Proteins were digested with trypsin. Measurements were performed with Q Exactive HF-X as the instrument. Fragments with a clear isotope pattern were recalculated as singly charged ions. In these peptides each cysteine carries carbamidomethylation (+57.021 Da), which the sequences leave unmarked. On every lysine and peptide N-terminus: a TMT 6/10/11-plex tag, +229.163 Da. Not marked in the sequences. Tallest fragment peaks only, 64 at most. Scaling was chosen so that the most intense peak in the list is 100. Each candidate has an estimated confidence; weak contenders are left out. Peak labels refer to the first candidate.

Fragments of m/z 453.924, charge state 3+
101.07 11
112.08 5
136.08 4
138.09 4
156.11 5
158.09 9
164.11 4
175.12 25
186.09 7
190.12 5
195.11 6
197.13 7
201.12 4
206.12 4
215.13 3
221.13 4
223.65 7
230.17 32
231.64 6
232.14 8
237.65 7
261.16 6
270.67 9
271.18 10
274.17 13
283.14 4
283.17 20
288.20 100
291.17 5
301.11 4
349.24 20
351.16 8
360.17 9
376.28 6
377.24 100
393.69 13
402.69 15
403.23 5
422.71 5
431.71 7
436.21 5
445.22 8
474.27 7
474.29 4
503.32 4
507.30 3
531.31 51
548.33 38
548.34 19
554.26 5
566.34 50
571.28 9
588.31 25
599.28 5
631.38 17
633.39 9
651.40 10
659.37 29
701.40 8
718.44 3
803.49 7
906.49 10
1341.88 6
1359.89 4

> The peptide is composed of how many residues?
Its length is 10 residues.

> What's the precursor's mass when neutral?
Result 1358.750 Da; calc: (m/z − 1.00728) × 3.

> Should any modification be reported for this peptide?
No reportable modification.

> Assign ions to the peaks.
y1 +R at 175.12 | y2 +L at 288.20 | y3 +D at 403.23 | y4 +A at 474.27 | y5 +N at 588.31 | y6 +L at 701.40 | b1 +F at 377.24 | b2 +P at 474.29 | b3 +G at 531.31 | b4 +Q at 659.37 | y1-NH3 at 158.09 | y2-NH3 at 271.18 | y5-NH3 at 571.28 | a1 at 349.24 | a3 at 503.32 | a4 at 631.38 | int GQ at 186.09 | int PGQ at 283.14 | int NAD at 301.11 | imm Q at 101.07 | intact tag at 230.17

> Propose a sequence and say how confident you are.
FPGQLNADLR
ID confidence: 0.99

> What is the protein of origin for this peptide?
Tubulin beta-3 chain (TUBB3, Q13509), residues 242 to 251; number of other genes with the same peptide: 9.